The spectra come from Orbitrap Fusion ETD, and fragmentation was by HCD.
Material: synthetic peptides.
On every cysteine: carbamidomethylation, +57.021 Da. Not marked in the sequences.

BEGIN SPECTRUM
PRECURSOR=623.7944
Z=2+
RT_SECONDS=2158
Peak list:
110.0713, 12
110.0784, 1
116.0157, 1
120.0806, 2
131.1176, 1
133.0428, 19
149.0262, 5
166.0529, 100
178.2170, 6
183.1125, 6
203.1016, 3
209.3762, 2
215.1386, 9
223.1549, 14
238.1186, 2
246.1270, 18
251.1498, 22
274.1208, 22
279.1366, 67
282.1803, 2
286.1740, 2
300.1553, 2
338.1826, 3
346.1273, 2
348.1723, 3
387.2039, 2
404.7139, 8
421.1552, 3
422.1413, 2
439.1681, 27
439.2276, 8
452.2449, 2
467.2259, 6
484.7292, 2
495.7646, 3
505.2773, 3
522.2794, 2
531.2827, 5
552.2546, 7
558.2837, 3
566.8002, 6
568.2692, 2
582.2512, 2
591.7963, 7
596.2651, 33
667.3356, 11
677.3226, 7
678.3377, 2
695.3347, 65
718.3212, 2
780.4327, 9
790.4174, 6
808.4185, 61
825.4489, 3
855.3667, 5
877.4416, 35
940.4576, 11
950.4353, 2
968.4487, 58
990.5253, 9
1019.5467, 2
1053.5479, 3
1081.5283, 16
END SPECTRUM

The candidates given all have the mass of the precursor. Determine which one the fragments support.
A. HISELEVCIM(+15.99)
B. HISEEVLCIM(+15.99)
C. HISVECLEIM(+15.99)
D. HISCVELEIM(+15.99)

HISEEVLCIM(+15.99), option B.

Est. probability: 0.99
Fragment ions:
imm(H) 110.07
imm(C(cam)) 133.04
y1 166.05
y2-CH4SO 215.14
a2 223.15
LC-CO internal 246.13
b2 251.15
LC internal 274.12
y2 279.14
b3 338.18
b6++ 348.17
LCI internal 387.20
b7++ 404.71
y3-H2O 421.16
y3 439.17
a4 439.23
b4 467.23
b8++ 484.73
y4 552.25
a5 568.27
parent-CH4SO++ 591.80
b5 596.27
a6 667.34
b6-H2O 677.32
b6 695.33
b7-H2O 790.42
b7 808.42
a8 940.46
b8-H2O 950.44
b8 968.45
b9 1081.53